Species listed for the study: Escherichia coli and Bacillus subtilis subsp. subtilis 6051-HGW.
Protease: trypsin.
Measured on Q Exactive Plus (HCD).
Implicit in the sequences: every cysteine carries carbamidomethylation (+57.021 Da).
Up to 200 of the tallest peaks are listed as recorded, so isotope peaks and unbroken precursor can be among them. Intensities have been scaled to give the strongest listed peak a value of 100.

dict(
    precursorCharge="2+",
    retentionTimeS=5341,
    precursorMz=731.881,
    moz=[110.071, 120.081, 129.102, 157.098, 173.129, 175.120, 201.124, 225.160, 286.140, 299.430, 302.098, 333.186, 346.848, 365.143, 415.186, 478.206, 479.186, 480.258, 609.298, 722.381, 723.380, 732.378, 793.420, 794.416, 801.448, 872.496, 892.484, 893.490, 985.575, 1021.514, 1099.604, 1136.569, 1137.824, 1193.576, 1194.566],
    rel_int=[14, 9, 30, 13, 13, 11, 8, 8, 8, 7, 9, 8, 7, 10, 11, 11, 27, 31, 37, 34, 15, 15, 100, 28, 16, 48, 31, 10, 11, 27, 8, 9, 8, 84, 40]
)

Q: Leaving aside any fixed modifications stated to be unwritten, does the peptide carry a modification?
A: The answer is no.

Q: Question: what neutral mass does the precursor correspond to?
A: 1461.747 Da, found by subtracting 1.00728 from the m/z and multiplying the difference by 2.

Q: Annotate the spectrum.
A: 175.120 (y1 +R); 333.186 (y3 +GT); 480.258 (y4 +F); 609.298 (y5 +E); 722.381 (y6 +L); 793.420 (y7 +A); 892.484 (y8 +V); 1021.514 (y9 +E); 1136.569 (y10 +D); 1193.576 (y11 +G); 157.098 (b2 +GV); 129.102 (a2); 286.140 (internal IGD); 302.098 (internal GDE); 120.081 (F immonium); 723.380 (y6 iso1); 794.416 (y7 iso1); 893.490 (y8 iso1)

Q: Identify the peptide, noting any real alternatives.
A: GVIGDEVALEFGTR, 99%

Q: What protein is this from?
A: Nicotinate phosphoribosyltransferase (pncB, O32090, Bacillus subtilis), residues 151 to 164.

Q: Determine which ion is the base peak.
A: For m/z 793.420, the assignment is y7: the last 7 residues (ALEFGTR), charge 1+.